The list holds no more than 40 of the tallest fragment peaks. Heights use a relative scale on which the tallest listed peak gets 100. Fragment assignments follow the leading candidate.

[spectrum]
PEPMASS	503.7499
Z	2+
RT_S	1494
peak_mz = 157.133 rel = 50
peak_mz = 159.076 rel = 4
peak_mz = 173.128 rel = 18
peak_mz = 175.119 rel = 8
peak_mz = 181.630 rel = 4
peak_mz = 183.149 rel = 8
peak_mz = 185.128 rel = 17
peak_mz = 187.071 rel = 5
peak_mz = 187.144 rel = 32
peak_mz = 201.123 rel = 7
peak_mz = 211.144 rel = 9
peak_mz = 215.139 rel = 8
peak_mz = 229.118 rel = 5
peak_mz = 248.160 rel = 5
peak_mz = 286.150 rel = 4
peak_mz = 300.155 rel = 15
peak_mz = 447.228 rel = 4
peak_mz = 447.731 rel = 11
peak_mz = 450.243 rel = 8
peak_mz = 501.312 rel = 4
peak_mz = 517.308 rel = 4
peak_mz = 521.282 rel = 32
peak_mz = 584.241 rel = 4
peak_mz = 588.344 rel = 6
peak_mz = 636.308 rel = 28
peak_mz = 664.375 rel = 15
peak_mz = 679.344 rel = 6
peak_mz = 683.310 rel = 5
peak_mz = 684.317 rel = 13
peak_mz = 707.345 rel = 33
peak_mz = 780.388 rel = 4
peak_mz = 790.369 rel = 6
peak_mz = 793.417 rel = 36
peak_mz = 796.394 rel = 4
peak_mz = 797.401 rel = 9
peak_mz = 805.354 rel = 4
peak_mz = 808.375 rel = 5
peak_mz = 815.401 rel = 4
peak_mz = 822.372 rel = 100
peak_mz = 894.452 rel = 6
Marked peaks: a2+ (157.133) | internal DA-CO (159.076) | y1+ (175.119) | b2+ (185.128) | internal DA (187.071) | internal LD-CO (201.123) | internal LD (229.118) | y2-NH3+ (286.150) | b3+ (300.155) | y3+ (450.243) | y4+ (521.282) | y5+ (636.308) | y6+ (707.345) | y7+ (822.372)
Sequence: ALDADAFQR
Match probability: 99%
Mods: none
Formula: C43H67N13O15
Monoisotopic mass: 1005.4880 Da
Precursor error: -2.7 ppm
Matched intensity: 57%
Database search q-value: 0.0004
Protein: Vacuolar transporter chaperone complex subunit 2 (VTC2, P43585)
Taxon: Saccharomyces cerevisiae
Measured neutral mass: 1005.485 Da
Order not shown by the fragments: A1-L2, F7-Q8

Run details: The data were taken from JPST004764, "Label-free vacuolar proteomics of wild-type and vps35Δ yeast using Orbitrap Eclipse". The sample derives from Saccharomyces cerevisiae. Conditions of this sample: strain: BY4741; material: isolated vacuoles; genotype: wild type; time: stationary phase. Digestion was done with trypsin. Instrument: Orbitrap Eclipse, HCD.